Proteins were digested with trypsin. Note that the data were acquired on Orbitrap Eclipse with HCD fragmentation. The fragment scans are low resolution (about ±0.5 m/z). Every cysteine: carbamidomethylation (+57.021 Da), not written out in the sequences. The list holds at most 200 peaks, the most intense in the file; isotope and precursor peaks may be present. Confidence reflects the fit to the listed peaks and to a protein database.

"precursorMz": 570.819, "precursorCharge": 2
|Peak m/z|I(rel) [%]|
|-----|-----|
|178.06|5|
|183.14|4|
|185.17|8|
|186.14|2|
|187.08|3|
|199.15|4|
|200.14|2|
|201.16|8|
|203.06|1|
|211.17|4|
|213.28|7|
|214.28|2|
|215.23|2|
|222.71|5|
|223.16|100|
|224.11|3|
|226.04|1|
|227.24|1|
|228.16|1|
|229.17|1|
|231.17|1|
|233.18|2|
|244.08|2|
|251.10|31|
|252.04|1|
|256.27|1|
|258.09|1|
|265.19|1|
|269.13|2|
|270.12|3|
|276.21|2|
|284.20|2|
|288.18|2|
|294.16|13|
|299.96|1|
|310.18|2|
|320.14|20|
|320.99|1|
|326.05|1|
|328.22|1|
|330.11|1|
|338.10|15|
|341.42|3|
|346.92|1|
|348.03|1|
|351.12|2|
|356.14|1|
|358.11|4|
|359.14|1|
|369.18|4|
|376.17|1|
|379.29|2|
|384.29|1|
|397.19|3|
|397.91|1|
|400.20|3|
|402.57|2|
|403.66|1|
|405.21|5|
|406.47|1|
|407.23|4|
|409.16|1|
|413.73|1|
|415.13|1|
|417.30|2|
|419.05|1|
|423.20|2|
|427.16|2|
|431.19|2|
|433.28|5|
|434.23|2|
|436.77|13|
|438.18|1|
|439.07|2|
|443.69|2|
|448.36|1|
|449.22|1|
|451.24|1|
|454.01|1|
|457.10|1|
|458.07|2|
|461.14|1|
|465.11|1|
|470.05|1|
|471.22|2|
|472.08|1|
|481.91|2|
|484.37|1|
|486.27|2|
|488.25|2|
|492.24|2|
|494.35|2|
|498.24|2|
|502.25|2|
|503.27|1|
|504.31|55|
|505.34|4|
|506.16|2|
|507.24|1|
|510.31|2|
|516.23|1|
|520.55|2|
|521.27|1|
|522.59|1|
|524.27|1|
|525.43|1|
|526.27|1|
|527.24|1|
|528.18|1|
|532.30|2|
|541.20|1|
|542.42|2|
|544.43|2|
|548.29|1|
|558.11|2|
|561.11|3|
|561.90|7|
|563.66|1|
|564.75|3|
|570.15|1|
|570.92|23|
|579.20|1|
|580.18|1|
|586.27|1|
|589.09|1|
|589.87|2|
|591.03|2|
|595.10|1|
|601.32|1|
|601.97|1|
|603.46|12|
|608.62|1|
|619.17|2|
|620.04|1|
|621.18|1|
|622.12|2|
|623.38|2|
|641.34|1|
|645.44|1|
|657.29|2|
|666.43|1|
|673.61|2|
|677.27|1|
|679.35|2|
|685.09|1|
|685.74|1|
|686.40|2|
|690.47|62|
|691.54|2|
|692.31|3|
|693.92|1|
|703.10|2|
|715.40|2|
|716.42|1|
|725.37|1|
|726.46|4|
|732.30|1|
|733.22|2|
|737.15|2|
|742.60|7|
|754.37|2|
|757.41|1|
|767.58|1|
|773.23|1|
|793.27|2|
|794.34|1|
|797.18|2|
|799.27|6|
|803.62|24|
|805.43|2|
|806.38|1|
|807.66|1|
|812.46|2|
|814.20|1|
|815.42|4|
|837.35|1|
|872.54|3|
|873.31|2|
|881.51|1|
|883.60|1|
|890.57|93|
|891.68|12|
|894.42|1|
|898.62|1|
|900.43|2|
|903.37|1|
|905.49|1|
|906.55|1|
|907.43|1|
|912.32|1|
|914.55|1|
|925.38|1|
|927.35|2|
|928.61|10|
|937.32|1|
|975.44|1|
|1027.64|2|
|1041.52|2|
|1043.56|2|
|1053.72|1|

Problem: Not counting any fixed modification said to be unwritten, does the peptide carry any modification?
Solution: Modifications to report: none.

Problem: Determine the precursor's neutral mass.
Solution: A neutral mass of 1139.623 Da follows from (m/z − 1.00728) × 2.

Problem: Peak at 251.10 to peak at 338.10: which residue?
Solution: With a residue mass of 87.03, serine (S) matches the gap of 87.00.

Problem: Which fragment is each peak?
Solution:
223.16: a2+
233.18: b2-H2O+
251.10: b2+
294.16: y2+
310.18: a3+
320.14: b3-H2O+
338.10: b3+
407.23: y3+
433.28: b4-H2O+
434.23: b4-H2O+ isotope
436.77: y8-H2O++
504.31: y4+
505.34: y4+ isotope
603.46: y5+
690.47: y6+
691.54: y6+ isotope
803.62: y7+
872.54: y8-H2O+
890.57: y8+
891.68: y8+ isotope

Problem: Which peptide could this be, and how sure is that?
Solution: SYSISVPIFK
Certainty: 99%

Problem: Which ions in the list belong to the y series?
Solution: y2, y3, y4, y5, y6, y7 and y8.

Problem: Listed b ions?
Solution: b2 and b3.

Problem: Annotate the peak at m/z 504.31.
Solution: For m/z 504.31, the assignment is y4+: the last 4 residues (PIFK), charge 1+.